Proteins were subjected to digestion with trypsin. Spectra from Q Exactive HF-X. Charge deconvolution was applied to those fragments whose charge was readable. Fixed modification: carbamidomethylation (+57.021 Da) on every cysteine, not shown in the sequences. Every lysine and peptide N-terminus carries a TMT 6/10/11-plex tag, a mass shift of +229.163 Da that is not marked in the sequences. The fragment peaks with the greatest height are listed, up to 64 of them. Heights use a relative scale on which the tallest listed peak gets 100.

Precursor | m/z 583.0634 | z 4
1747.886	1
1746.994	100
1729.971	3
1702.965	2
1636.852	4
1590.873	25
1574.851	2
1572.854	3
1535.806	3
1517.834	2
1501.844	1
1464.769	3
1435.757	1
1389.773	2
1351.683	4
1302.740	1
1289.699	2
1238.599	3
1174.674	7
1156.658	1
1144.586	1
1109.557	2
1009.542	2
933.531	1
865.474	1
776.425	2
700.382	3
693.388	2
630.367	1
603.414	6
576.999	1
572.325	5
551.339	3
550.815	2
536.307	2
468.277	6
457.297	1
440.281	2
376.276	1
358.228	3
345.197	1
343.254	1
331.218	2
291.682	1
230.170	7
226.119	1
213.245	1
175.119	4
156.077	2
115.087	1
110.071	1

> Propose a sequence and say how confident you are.
THPQTALLESSCENKR
Match confidence: 99%

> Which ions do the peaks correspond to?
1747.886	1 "y13-NH3"
1746.994	100 "unassigned"
1729.971	3 "unassigned"
1702.965	2 "unassigned"
1636.852	4 "y12"
1590.873	25 "unassigned"
1574.851	2 "unassigned"
1572.854	3 "unassigned"
1535.806	3 "y11"
1517.834	2 "unassigned"
1501.844	1 "unassigned"
1464.769	3 "y10"
1435.757	1 "unassigned"
1389.773	2 "unassigned"
1351.683	4 "y9"
1302.740	1 "unassigned"
1289.699	2 "b10-H2O"
1238.599	3 "y8"
1174.674	7 "unassigned"
1156.658	1 "unassigned"
1144.586	1 "unassigned"
1109.557	2 "y7"
1009.542	2 "unassigned"
933.531	1 "unassigned"
865.474	1 "b6"
776.425	2 "b5-H2O"
700.382	3 "unassigned"
693.388	2 "b4"
630.367	1 "unassigned"
603.414	6 "unassigned"
576.999	1 "unassigned"
572.325	5 "unassigned"
551.339	3 "unassigned"
550.815	2 "unassigned"
536.307	2 "unassigned"
468.277	6 "b2"
457.297	1 "unassigned"
440.281	2 "a2"
376.276	1 "unassigned"
358.228	3 "unassigned"
345.197	1 "unassigned"
343.254	1 "unassigned"
331.218	2 "b1"
291.682	1 "unassigned"
230.170	7 "intact tag"
226.119	1 "unassigned"
213.245	1 "unassigned"
175.119	4 "y1"
156.077	2 "unassigned"
115.087	1 "unassigned"
110.071	1 "imm H"

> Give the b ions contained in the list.
b1, b2, b4 and b6.

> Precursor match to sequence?
Against the calculated m/z of 583.0638, the error is -0.7 ppm.